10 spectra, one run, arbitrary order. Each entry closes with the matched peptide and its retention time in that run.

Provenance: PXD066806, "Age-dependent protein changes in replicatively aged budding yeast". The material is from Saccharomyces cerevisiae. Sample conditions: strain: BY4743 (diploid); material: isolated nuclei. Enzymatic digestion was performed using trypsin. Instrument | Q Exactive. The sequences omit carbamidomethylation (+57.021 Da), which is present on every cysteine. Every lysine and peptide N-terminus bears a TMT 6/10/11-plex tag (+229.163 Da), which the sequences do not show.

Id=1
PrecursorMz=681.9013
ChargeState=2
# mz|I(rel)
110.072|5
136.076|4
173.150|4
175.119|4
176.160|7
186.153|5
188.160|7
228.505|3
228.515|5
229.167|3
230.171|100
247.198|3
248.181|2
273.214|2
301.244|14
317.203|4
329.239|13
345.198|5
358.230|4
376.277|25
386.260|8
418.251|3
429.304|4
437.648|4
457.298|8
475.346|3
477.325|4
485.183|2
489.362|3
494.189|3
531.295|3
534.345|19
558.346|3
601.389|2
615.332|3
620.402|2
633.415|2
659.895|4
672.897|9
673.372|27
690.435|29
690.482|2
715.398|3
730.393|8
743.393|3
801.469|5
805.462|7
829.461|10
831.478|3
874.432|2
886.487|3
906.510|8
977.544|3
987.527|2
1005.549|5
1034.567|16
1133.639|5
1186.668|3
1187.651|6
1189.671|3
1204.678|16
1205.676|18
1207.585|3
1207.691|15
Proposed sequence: VGATDGVGTK, firm, 99%
Assigned peaks: 230.17: tag ion, 301.24: a1+, 329.24: b1+, 376.28: y1+, 386.26: b2+, 429.30: a3+, 457.30: b3+, 477.33: y2+, 534.35: y3+, 558.35: b4+, 633.42: y4+, 672.90: precursor-H2O++, 673.37: b5+, 690.44: y5+, 730.39: b6+, 801.47: a7+, 805.46: y6+, 829.46: b7+, 886.49: b8+, 906.51: y7+, 977.54: y8+, 987.53: b9+, 1034.57: y9+
tR = 58.4 min

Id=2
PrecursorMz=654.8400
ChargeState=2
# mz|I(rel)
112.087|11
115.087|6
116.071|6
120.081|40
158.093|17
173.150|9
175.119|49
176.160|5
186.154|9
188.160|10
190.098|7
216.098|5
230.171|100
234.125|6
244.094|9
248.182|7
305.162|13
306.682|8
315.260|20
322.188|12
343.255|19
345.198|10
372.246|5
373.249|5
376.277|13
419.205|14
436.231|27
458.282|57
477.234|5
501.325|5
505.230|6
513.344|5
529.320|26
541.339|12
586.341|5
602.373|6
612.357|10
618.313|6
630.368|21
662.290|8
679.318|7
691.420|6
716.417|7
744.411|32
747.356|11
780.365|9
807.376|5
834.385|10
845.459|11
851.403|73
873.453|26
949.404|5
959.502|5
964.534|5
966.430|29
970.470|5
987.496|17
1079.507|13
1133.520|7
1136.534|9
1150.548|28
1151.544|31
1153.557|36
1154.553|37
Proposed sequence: LDATNENFR, firm, 99%
Assigned peaks: 112.09: imm(R-NH3), 120.08: imm(F), 158.09: y1-NH3+, 175.12: y1+, 216.10: internal-TN, 230.17: tag ion, 244.09: internal-NE, 305.16: y2-NH3+, 315.26: a1+, 322.19: y2+, 343.26: b1+, 419.21: y3-NH3+, 436.23: y3+, 458.28: b2+, 501.33: a3+, 529.32: b3+, 602.37: a4+, 612.36: b4-H2O+, 630.37: b4+, 662.29: y5-NH3+, 679.32: y5+, 716.42: a5+, 744.41: b5+, 780.37: y6+, 845.46: a6+, 851.40: y7+, 873.45: b6+, 949.40: y8-NH3+, 959.50: a7+, 966.43: y8+, 970.47: b7-NH3+, 987.50: b7+
tR = 66.5 min

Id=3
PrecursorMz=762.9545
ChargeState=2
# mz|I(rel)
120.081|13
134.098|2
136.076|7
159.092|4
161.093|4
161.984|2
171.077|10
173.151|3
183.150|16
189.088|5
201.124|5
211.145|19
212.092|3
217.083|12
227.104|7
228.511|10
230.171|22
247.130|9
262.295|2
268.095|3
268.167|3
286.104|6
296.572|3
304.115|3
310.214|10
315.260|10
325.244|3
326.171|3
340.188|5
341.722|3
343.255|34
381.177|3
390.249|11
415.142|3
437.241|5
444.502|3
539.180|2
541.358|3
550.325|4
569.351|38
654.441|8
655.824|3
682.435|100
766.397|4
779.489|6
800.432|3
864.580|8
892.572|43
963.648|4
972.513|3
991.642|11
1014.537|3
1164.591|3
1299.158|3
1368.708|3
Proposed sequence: IPEIPLVVSTDL, firm, 99%
Assigned peaks: 161.09: internal-ST-CO, 171.08: internal-ST-H2O, 183.15: internal-IP-CO, 189.09: internal-ST, 211.15: internal-IP, 217.08: internal-TD, 227.10: internal-PE, 230.17: tag ion, 247.13: y2+, 286.10: internal-STD-H2O, 304.12: internal-STD, 310.21: internal-PLV, 315.26: a1+, 340.19: internal-PEI, 343.26: b1+, 437.24: internal-PEIP, 541.36: a3+, 550.33: internal-PEIPL, 569.35: b3+, 654.44: a4+, 682.44: b4+, 779.49: b5+, 864.58: a6+, 892.57: b6+, 963.65: a7+, 991.64: b7+
tR = 127.3 min

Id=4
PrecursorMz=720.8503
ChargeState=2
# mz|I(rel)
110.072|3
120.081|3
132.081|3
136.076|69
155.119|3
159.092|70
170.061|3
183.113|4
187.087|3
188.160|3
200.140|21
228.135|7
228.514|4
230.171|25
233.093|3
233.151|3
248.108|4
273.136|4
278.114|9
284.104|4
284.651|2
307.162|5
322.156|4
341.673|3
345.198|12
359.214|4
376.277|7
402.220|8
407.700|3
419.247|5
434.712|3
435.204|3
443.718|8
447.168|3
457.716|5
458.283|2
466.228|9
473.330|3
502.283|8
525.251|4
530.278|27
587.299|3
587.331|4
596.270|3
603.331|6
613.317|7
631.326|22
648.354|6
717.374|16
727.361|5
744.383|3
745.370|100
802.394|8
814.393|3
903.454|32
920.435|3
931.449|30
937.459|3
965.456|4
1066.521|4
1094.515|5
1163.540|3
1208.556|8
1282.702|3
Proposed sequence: DGQTNWYNIT, firm, 99%
Assigned peaks: 136.08: imm(Y), 159.09: imm(W), 200.14: internal-NI-CO, 228.14: internal-NI, 230.17: tag ion, 233.15: y2+, 278.11: internal-YN, 345.20: b1+, 402.22: b2+, 502.28: a3+, 530.28: b3+, 603.33: a4+, 613.32: b4-H2O+, 631.33: b4+, 717.37: a5+, 727.36: b5-H2O+, 745.37: b5+, 903.45: a6+, 931.45: b6+, 1066.52: a7+, 1094.52: b7+, 1208.56: b8+
tR = 99.1 min

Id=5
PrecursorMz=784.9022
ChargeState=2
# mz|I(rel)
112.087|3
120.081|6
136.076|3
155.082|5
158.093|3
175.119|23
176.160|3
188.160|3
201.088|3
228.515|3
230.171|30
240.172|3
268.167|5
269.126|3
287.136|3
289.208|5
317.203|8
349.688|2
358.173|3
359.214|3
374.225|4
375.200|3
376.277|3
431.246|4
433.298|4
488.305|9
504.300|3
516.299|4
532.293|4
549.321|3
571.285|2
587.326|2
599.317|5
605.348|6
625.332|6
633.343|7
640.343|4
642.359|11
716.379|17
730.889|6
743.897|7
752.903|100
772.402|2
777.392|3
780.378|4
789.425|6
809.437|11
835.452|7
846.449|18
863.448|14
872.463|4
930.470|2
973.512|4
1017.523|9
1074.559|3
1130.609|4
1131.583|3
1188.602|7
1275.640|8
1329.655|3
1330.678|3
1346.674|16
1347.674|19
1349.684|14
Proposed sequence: SGGTTM(ox)FPGIAER, firm, 99%
Assigned peaks: 112.09: imm(R-NH3), 120.08: imm(F), 158.09: y1-NH3+, 175.12: y1+, 230.17: tag ion, 268.17: internal-PGI, 287.14: y2-NH3+, 289.21: a1+, 317.20: b1+, 358.17: y3-NH3+, 374.23: b2+, 375.20: y3+, 431.25: b3+, 504.30: a4+, 532.29: b4+, 605.35: a5+, 625.33: y6-NH3+, 633.34: b5+, 642.36: y6+, 716.38: b6-CH4SO+, 752.90: precursor-CH4SO++, 772.40: y7-NH3+, 780.38: b6+, 789.43: y7+, 863.45: b7-CH4SO+, 872.46: y8-CH4SO+, 973.51: y9-CH4SO+, 1017.52: b9-CH4SO+, 1074.56: y10-CH4SO+, 1130.61: b10-CH4SO+, 1131.58: y11-CH4SO+, 1188.60: y12-CH4SO+
tR = 72.0 min

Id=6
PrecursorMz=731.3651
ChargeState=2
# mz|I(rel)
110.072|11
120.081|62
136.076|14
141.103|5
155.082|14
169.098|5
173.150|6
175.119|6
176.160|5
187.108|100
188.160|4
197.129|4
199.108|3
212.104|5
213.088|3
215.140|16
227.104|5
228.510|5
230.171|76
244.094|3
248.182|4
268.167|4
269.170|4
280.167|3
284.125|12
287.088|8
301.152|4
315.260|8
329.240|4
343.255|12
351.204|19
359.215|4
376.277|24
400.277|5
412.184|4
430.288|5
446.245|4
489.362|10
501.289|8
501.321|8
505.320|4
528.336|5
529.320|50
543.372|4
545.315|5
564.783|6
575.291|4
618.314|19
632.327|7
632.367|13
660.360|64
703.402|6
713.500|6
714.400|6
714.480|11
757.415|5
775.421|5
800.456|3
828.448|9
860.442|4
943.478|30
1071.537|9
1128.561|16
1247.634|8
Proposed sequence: LGEMPADQGFPA, firm, 99%
Assigned peaks: 120.08: imm(F), 169.10: y2-H2O+, 187.11: y2+, 230.17: tag ion, 244.09: internal-DQ, 284.13: internal-PAD, 315.26: a1+, 343.26: b1+, 400.28: b2+, 412.18: internal-PADQ, 501.32: a3+, 529.32: b3+, 632.37: a4+, 660.36: b4+, 757.42: b5+, 800.46: a6+, 828.45: b6+, 943.48: b7+, 1071.54: b8+, 1128.56: b9+
tR = 108.0 min

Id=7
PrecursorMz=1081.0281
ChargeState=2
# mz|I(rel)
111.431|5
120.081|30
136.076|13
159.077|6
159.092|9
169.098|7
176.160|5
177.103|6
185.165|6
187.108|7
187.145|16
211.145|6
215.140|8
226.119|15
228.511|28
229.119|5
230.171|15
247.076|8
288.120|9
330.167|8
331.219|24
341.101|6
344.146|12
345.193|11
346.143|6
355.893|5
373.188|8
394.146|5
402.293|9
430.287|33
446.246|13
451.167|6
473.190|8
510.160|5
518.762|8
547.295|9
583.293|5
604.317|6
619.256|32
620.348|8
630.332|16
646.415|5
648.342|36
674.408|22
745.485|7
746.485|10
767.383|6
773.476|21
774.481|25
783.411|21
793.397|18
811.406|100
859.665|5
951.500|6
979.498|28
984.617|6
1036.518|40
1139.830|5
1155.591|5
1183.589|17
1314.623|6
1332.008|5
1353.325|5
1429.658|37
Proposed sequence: TDTTYPAGFMDVITLDAT, firm, 99%
Assigned peaks: 120.08: imm(F), 136.08: imm(Y), 169.10: internal-PA, 187.15: internal-IT-CO, 215.14: internal-IT, 226.12: internal-PAG, 229.12: internal-LD, 230.17: tag ion, 247.08: internal-MD, 288.12: y3-H2O+, 330.17: internal-TLD, 331.22: b1+, 346.14: internal-MDV, 373.19: internal-PAGF, 394.15: internal-FMD, 446.25: b2+, 451.17: internal-GFMD, 547.30: b3+, 619.26: internal-PAGFMD, 620.35: a4+, 630.33: b4-H2O+, 648.34: b4+, 783.41: a5+, 793.40: b5-H2O+, 811.41: b5+, 951.50: a7+, 979.50: b7+, 1036.52: b8+, 1155.59: a9+, 1183.59: b9+, 1314.62: b10+, 1429.66: b11+
tR = 126.6 min

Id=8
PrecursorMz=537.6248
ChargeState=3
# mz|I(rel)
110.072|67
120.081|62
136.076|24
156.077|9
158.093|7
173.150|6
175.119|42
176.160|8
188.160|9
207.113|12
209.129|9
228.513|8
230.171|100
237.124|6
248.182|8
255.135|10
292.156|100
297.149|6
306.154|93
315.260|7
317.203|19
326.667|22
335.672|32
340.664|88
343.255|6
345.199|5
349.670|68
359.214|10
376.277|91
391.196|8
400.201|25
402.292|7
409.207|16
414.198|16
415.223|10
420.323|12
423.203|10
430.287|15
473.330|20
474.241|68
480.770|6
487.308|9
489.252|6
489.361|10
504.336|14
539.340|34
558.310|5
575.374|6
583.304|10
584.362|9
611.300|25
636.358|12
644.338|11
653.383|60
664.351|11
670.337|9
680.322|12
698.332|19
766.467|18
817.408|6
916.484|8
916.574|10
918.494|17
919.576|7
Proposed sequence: EDHSFINYK, firm, 99%
Assigned peaks: 110.07: imm(H), 120.08: imm(F), 136.08: imm(Y), 230.17: tag ion, 297.15: b3-H2O++, 306.15: b3++, 340.66: b4-H2O++, 349.67: b4++, 359.21: b1+, 376.28: y1+, 391.20: internal-INY, 414.20: b5-H2O++, 423.20: b5++, 474.24: b2+, 539.34: y2+, 583.30: a3+, 611.30: b3+, 636.36: y3-NH3+, 653.38: y3+, 670.34: a4+, 680.32: b4-H2O+, 698.33: b4+, 766.47: y4+
tR = 69.9 min

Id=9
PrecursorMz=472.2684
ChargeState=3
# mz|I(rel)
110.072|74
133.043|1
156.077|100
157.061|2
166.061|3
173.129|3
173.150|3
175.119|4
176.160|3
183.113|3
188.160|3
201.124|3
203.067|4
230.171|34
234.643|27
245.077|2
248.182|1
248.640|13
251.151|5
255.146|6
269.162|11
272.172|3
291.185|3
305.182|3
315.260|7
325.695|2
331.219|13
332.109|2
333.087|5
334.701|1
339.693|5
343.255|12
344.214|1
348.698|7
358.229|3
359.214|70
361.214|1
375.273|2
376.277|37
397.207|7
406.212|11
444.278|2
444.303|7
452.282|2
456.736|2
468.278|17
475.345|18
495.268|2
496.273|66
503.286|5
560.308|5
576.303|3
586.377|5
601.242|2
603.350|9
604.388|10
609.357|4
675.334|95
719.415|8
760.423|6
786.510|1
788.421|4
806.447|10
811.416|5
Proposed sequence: EHLSDEVK, firm, 99%
Assigned peaks: 110.07: imm(H), 173.13: internal-LS-CO, 183.11: internal-LS-H2O, 201.12: internal-LS, 203.07: internal-SD, 230.17: tag ion, 245.08: internal-DE, 248.64: b2++, 251.15: internal-HL, 305.18: b3++, 331.22: a1+, 332.11: internal-SDE, 339.69: b4-H2O++, 348.70: b4++, 359.21: b1+, 376.28: y1+, 397.21: b5-H2O++, 406.21: b5++, 468.28: a2+, 475.35: y2+, 496.27: b2+, 586.38: y3-H2O+, 604.39: y3+, 609.36: b3+, 719.42: y4+, 806.45: y5+, 811.42: b5+
tR = 52.1 min

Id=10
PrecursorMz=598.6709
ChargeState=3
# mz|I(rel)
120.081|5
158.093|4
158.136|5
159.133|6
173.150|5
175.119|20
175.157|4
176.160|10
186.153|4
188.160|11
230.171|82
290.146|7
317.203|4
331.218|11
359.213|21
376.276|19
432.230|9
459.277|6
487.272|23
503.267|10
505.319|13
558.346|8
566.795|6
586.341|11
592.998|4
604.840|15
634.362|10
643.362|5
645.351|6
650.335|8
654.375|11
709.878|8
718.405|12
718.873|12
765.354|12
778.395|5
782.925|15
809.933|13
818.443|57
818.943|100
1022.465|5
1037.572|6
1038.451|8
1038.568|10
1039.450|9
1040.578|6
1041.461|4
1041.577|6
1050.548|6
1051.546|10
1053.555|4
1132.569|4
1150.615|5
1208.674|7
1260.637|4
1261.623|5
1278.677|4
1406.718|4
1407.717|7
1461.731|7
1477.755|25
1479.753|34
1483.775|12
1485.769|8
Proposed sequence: EQVGCKEEK, firm, 99%
Assigned peaks: 230.17: tag ion, 331.22: a1+, 359.21: b1+, 376.28: y1+, 459.28: a2+, 487.27: b2+, 505.32: y2+, 558.35: a3+, 586.34: b3+, 593.00: precursor-NH3+++, 604.84: y6++, 634.36: y3+, 643.36: b4+, 645.35: b7++, 654.38: y7++, 709.88: b8++, 718.41: y8++, 1208.67: y6+
tR = 47.3 min